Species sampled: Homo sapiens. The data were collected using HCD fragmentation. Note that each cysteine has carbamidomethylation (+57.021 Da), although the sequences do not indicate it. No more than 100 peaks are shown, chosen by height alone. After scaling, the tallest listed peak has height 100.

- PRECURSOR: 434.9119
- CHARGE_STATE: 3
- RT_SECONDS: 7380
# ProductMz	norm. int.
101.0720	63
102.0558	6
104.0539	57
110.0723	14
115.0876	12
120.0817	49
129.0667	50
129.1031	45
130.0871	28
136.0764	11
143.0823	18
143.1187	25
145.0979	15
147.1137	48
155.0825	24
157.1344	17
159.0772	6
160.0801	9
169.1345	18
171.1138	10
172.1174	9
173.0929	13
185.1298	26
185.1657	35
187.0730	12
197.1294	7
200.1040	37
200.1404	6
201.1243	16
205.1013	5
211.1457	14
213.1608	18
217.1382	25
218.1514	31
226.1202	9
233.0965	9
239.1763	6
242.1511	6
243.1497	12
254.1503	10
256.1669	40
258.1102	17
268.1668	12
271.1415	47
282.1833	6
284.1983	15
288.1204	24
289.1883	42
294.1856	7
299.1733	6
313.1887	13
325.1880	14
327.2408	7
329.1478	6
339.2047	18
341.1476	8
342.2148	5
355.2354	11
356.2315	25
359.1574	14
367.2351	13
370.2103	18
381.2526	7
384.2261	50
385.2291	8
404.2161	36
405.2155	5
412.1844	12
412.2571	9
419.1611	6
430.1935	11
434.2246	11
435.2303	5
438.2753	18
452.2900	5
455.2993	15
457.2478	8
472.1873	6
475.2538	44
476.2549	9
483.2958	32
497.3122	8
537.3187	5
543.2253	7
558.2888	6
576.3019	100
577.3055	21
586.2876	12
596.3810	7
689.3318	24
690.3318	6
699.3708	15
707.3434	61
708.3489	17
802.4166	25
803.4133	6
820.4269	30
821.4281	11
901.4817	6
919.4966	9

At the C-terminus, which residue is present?
The residue is lysine (K).

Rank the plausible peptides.
GAAALVLMTADAAK - 0.99

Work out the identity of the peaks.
[(147.1137, "y1"), (218.1514, "y2"), (289.1883, "y3"), (145.0979, "y3^2"), (404.2161, "y4"), (475.2538, "y5"), (576.3019, "y6"), (707.3434, "y7"), (820.4269, "y8"), (919.4966, "y9"), (129.0667, "b2"), (200.1040, "b3"), (271.1415, "b4"), (384.2261, "b5"), (483.2958, "b6"), (596.3810, "b7"), (129.1031, "y1-H2O"), (130.0871, "y1-NH3"), (200.1404, "y2-H2O"), (201.1243, "y2-NH3"), (457.2478, "y5-H2O"), (558.2888, "y6-H2O"), (689.3318, "y7-H2O"), (802.4166, "y8-H2O"), (901.4817, "y9-H2O"), (101.0720, "a2"), (356.2315, "a5"), (455.2993, "a6"), (115.0876, "internal AA-CO"), (143.0823, "internal AA"), (155.0825, "internal TA-H2O"), (157.1344, "internal AL-CO"), (159.0772, "internal AD-CO"), (173.0929, "internal TA"), (185.1298, "internal AL"), (185.1657, "internal LV-CO"), (187.0730, "internal AD"), (205.1013, "internal MT-CO"), (213.1608, "internal LV"), (233.0965, "internal MT"), (256.1669, "internal AAL"), (258.1102, "internal ADA"), (284.1983, "internal ALV"), (288.1204, "internal TAD"), (329.1478, "internal ADAA"), (355.2354, "internal AALV"), (359.1574, "internal TADA"), (419.1611, "internal MTAD"), (104.0539, "Imm-M"), (385.2291, "b5 isotope"), (405.2155, "y4 isotope"), (476.2549, "y5 isotope"), (577.3055, "y6 isotope"), (690.3318, "y7-H2O isotope"), (708.3489, "y7 isotope"), (803.4133, "y8-H2O isotope"), (821.4281, "y8 isotope")]

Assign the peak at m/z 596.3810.
Assignment for m/z 596.3810: b7, i.e. the first 7 residues (GAAALVL), charge 1+.

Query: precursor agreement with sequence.
The computed m/z is 434.9077; the error is therefore +9.6 ppm.

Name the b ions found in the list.
b2, b3, b4, b5, b6 and b7.

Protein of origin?
Acetyl-CoA acetyltransferase, mitochondrial (ACAT1, P24752), residues 289 to 302.